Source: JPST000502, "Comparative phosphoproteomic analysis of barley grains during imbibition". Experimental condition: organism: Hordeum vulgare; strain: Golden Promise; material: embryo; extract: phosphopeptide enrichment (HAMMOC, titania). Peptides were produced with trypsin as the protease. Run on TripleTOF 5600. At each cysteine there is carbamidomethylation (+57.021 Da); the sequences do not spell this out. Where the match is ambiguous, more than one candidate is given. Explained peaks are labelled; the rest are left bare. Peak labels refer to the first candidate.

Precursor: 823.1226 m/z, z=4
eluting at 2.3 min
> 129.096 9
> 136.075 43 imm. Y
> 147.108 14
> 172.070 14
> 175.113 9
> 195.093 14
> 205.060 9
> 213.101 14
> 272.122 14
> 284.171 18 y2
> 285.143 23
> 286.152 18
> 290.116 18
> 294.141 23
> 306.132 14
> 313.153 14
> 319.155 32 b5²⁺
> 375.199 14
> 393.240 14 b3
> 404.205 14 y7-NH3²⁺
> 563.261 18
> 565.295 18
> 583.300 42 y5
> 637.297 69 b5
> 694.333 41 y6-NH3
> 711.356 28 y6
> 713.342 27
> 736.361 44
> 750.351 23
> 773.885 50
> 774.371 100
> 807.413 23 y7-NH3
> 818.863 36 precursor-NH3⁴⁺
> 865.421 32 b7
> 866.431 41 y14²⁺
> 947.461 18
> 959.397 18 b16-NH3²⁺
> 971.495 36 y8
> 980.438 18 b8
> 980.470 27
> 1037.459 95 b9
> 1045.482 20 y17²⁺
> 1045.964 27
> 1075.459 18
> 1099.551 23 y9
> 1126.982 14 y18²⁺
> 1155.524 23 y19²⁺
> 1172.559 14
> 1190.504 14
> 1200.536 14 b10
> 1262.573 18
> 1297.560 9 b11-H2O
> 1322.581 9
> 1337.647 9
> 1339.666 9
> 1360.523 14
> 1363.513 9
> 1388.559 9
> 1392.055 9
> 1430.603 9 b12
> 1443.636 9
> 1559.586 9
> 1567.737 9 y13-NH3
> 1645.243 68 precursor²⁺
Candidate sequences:
- RHVEDIDDGYDDQM(+15.99)QTQQQFLQGNQHK | 99%
Mods: oxidation on M14
Formula: C136H205N43O51S
Intensity explained: 52%
Bonds covered: 13 of 26
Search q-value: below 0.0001
Observed mass: 3288.461 Da
Order taken from the database: R1-V3, E4-D5, I6-D7, M14-Q18, F20-L21, G23-Q25, H26-K27